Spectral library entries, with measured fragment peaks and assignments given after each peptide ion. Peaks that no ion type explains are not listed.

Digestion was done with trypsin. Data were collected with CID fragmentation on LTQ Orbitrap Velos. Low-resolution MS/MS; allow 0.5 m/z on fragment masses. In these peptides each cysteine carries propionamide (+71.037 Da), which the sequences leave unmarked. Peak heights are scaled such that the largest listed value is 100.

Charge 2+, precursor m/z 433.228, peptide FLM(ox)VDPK
'147.1','2' "y1"
'226.1','9' "y2-H2O"
'244.1','58' "y2"
'261.2','5' "b2"
'390.3','5' "b3-H2O"
'408.2','7' "b3"
'458.3','5' "y4"
'489.4','9' "b4-H2O"
'490.4','3' "b4-H2O isotope"
'507.4','3' "b4"
'605.3','22' "y5"
'622.3','100' "b5"
'623.4','2' "b5 isotope"
Chance of being right: 98%